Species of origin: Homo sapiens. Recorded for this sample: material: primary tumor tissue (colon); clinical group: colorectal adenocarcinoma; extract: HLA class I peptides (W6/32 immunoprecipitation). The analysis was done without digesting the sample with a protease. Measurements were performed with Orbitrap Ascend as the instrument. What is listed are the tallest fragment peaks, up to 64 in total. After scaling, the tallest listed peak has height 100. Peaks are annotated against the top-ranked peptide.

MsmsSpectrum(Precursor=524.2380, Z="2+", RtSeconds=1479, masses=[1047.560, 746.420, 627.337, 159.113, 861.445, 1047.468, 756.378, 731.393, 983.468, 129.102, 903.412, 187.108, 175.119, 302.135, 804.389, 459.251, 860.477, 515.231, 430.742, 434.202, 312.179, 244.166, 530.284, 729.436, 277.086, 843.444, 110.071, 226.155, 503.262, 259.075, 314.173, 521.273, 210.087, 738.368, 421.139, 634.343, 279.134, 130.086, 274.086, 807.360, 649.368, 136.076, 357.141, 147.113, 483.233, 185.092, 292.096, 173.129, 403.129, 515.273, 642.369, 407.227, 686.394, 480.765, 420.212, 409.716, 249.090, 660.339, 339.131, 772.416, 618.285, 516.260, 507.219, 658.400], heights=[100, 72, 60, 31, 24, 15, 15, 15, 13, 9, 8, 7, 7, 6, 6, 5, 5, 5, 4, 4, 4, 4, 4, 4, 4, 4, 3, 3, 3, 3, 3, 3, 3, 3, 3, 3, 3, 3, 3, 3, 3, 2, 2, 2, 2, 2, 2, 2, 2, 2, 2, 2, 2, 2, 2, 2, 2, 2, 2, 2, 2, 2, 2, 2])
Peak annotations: 627.34 = y5 | 1047.47 = prec | 756.38 = y6 | 903.41 = y7 | 175.12 = y1 | 459.25 = y3 | 515.23 = prec-H2O++ | 312.18 = y2 | 530.28 = y4 | 110.07 = immonium H | 314.17 = y5++ | 738.37 = y6-H2O | 421.14 = b4 | 274.09 = b3-H2O | 357.14 = b4-CH4SO | 292.10 = b3 | 403.13 = b4-H2O
Assignment: GSM[+15.9949]EPAFHR (0.99)
Modified residues: oxidation on M3; Bonds covered: 7 of 8; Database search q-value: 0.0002; Neutral mass: 1046.461 Da; Residues whose order the peaks leave open: G1-S2
Probable co-eluting peptide: SVDPKNYPK [z=2] - 147.11 = y1 | 187.11 = b2 | 244.17 = y2 | 302.14 = b3 | 407.23 = y3 | 521.27 = y4 | 649.37 = y5 | 746.42 = y6 | 804.39 = b7 | 861.45 = y7